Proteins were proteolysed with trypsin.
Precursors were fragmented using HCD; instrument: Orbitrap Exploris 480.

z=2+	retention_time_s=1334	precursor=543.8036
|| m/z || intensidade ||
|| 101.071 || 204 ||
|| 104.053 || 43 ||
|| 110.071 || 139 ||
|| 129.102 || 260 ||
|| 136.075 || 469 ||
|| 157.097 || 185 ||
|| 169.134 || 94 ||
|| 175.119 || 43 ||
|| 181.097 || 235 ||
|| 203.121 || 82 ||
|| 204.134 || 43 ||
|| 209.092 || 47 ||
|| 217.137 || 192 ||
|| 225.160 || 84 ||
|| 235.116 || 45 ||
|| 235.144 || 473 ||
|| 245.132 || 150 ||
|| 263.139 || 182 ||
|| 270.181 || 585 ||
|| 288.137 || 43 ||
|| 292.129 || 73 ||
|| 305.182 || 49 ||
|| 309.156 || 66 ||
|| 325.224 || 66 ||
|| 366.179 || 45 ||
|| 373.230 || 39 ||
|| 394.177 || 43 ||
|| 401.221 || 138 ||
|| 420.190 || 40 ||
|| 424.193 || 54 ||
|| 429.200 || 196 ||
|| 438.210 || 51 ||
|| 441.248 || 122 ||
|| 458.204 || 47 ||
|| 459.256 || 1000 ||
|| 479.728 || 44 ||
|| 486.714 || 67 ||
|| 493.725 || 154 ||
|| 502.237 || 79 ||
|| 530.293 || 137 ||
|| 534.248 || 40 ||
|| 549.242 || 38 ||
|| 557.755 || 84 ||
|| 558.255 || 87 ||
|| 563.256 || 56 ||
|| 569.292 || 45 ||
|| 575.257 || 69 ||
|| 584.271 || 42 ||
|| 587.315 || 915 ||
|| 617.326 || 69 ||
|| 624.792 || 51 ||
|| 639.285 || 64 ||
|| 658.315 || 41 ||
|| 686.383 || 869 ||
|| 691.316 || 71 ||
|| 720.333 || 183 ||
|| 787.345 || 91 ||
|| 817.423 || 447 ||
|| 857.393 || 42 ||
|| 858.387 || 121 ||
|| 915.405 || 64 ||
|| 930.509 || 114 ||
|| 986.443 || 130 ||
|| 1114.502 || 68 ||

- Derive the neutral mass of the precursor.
  A neutral mass of 1085.593 Da follows from (m/z − 1.00728) × 2.

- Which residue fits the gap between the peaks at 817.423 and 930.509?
  The gap amounts to 113.086; the matching residue is leucine or isoleucine (L/I) at residue mass 113.084.

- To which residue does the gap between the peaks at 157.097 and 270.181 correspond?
  That is a gap of 113.084, so it matches leucine or isoleucine (L/I) (residue mass 113.084).

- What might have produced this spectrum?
  GVLMVGAPGTGK
Match probability: 0.99

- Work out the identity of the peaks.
  - 104.053: imm M
- 129.102: a2
- 157.097: b2
- 204.134: y2
- 217.137: internal LM-28
- 245.132: internal LM
- 270.181: b3
- 288.137: internal MVG
- 305.182: y3
- 373.230: a4
- 401.221: b4
- 441.248: y5-18
- 459.256: y5
- 530.293: y6
- 587.315: y7
- 686.383: y8
- 817.423: y9
- 930.509: y10

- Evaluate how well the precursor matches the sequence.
  The theoretical m/z is 543.8024, which gives an error of +2.1 ppm.

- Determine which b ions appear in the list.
  b2, b3 and b4.

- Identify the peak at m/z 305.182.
  m/z 305.182, ion y3, the last 3 residues (TGK), charge 1+.

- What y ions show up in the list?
  y2, y3, y5, y6, y7, y8, y9 and y10.